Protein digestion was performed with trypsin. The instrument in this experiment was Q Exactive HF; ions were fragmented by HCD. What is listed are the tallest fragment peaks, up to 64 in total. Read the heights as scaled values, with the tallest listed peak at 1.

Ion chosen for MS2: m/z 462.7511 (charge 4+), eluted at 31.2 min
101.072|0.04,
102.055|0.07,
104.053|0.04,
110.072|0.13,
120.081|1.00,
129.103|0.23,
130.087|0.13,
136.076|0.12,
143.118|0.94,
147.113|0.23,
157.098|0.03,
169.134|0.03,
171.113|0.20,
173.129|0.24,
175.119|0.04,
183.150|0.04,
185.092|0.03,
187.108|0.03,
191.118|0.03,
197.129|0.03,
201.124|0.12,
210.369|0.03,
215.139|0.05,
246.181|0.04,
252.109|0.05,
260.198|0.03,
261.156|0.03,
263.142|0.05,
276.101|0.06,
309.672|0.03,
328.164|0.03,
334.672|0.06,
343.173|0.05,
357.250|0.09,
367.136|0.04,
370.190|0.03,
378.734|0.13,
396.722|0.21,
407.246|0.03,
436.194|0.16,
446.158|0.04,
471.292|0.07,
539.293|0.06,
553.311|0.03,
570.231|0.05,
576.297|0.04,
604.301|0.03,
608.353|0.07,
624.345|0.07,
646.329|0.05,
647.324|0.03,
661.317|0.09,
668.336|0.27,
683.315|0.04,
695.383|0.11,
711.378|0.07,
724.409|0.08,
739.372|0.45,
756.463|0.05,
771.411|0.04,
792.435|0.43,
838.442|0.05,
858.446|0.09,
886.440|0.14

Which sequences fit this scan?
* AVDARPVEAFPSHNPIK (confident)

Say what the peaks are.
102.055: imm(E); 110.072: imm(H); 120.081: imm(F); 129.103: y1-18; 130.087: y1-17; 143.118: a2; 147.113: y1; 157.098: internal PS-28; 169.134: internal PV-28; 171.113: b2; 185.092: internal PS; 197.129: internal PV; 252.109: internal HN; 260.198: y2; 343.173: internal DAR; 357.250: y3; 396.722: y7^2; 436.194: internal PSHN; 471.292: y4; 608.353: y5; 646.329: internal PSHNPI; 695.383: y6; 792.435: y7; 838.442: b8